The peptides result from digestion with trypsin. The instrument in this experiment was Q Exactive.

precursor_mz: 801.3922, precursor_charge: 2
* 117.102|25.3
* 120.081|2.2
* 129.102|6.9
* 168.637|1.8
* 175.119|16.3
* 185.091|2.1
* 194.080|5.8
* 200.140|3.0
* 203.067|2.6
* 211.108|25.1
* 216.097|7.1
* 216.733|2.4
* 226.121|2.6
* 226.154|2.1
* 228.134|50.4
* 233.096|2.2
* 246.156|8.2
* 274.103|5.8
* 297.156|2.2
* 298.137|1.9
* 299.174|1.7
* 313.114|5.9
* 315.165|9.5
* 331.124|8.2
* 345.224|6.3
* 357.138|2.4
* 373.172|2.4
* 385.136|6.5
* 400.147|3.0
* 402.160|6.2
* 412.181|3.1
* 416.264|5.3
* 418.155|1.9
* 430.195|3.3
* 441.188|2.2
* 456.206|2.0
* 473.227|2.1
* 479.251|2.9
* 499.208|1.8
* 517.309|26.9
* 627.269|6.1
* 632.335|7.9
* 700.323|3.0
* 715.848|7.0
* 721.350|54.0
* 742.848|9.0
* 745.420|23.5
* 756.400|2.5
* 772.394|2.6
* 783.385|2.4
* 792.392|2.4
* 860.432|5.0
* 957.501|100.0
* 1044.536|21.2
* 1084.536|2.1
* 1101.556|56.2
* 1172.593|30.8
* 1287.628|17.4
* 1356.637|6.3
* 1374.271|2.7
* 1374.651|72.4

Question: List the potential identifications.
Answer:
#1 VQSDAGSPDLDTAVAR | 0.99

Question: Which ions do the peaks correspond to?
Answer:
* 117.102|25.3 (?)
* 120.081|2.2 (?)
* 129.102|6.9 (?)
* 168.637|1.8 (?)
* 175.119|16.3 (y1)
* 185.091|2.1 (internal-SP)
* 194.080|5.8 (?)
* 200.140|3.0 (a2)
* 203.067|2.6 (internal-SD)
* 211.108|25.1 (b2-17)
* 216.097|7.1 (internal-QS)
* 216.733|2.4 (?)
* 226.121|2.6 (?)
* 226.154|2.1 (?)
* 228.134|50.4 (b2)
* 233.096|2.2 (?)
* 246.156|8.2 (y2)
* 274.103|5.8 (internal-SDA)
* 297.156|2.2 (b3-18)
* 298.137|1.9 (b3-17)
* 299.174|1.7 (?)
* 313.114|5.9 (internal-QSD-18)
* 315.165|9.5 (b3)
* 331.124|8.2 (internal-QSD)
* 345.224|6.3 (y3)
* 357.138|2.4 (internal-GSPD)
* 373.172|2.4 (?)
* 385.136|6.5 (?)
* 400.147|3.0 (?)
* 402.160|6.2 (internal-QSDA)
* 412.181|3.1 (b4-18)
* 416.264|5.3 (y4)
* 418.155|1.9 (?)
* 430.195|3.3 (b4)
* 441.188|2.2 (?)
* 456.206|2.0 (?)
* 473.227|2.1 (?)
* 479.251|2.9 (y9^2)
* 499.208|1.8 (?)
* 517.309|26.9 (y5)
* 627.269|6.1 (b7-18)
* 632.335|7.9 (y6)
* 700.323|3.0 (?)
* 715.848|7.0 (?)
* 721.350|54.0 (?)
* 742.848|9.0 (y15-18^2)
* 745.420|23.5 (y7)
* 756.400|2.5 (?)
* 772.394|2.6 (?)
* 783.385|2.4 (?)
* 792.392|2.4 (parent-18^2)
* 860.432|5.0 (?)
* 957.501|100.0 (y9)
* 1044.536|21.2 (y10)
* 1084.536|2.1 (y11-17)
* 1101.556|56.2 (y11)
* 1172.593|30.8 (y12)
* 1287.628|17.4 (y13)
* 1356.637|6.3 (b14)
* 1374.271|2.7 (?)
* 1374.651|72.4 (y14)